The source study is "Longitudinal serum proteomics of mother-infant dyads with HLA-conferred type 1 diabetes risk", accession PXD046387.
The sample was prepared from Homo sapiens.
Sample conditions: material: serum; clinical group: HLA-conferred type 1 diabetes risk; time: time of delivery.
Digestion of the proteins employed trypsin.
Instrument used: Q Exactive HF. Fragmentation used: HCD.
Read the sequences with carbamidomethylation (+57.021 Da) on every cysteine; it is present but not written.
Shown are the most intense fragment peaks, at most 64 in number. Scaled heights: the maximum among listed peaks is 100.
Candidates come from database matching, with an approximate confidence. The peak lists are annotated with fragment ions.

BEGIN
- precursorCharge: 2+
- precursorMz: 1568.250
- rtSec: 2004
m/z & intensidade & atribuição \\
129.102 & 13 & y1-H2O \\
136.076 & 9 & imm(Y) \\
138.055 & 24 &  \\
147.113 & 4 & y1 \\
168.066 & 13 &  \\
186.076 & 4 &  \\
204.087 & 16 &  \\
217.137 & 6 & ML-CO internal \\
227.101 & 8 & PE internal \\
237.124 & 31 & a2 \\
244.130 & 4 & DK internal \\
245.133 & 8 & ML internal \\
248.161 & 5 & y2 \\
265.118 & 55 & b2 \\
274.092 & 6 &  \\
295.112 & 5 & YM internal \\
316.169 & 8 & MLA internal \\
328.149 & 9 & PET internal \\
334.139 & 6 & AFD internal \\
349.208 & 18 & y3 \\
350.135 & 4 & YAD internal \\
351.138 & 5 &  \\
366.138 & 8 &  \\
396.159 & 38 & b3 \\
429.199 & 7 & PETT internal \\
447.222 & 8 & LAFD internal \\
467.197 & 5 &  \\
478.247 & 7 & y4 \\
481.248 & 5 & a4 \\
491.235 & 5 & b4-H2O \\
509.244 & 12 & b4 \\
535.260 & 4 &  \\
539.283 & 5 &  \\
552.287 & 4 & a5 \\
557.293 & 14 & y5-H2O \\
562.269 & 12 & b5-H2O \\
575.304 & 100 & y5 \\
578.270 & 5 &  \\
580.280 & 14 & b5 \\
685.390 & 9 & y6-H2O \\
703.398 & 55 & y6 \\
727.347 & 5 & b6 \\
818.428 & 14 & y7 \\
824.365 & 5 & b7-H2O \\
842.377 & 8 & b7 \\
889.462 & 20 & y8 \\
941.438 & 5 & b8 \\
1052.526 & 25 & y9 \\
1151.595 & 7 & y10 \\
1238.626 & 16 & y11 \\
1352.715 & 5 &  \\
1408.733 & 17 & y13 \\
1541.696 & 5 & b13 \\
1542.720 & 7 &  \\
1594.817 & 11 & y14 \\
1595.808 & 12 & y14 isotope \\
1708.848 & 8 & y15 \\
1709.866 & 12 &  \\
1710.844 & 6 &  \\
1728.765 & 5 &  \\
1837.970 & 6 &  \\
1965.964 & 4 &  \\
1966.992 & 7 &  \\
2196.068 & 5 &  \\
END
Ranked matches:
1. TYMLAFDVNDEKNWGLSVYADKPETTK, 0.99
Mods: none
Formula: C141H211N33O46S
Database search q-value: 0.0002
Protein: Alpha-1-acid glycoprotein 1 (ORM1, P02763)
Residues: 127-153